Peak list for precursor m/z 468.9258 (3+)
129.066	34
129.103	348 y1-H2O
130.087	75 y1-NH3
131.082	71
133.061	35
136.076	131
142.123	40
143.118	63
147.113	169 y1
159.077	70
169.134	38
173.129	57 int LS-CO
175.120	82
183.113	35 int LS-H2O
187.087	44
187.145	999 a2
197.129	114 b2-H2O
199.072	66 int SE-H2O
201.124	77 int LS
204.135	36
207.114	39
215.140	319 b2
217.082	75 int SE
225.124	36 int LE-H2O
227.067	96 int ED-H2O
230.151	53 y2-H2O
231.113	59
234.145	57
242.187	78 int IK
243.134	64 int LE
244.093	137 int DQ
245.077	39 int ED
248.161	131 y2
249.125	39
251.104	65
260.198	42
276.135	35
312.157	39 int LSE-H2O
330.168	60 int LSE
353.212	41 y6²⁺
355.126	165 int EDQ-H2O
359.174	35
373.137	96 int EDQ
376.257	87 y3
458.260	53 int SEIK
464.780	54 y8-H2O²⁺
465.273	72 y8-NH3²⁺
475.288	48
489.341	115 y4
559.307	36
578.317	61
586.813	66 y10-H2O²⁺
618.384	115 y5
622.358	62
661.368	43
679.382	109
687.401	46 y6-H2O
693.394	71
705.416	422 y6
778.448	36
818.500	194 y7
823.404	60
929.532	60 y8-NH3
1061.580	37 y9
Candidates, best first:
  TLEDQLSEIKTK (99%)
PTMs: none | Formula: C60H105N15O23 | Calculated monoisotopic mass: 1403.7508 Da | Precursor mass error: +3.4 ppm | Order taken from the database: T1-L2, D4-Q5

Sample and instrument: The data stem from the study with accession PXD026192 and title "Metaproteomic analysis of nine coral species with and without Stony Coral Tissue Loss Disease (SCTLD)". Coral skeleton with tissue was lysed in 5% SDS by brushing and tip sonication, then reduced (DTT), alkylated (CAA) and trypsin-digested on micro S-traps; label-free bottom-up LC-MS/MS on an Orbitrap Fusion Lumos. Sample details: organism: Pseudodiploria strigosa; material: coral nubbin (tissue with skeleton). The proteins underwent trypsin digestion. The instrument was Orbitrap Fusion Lumos.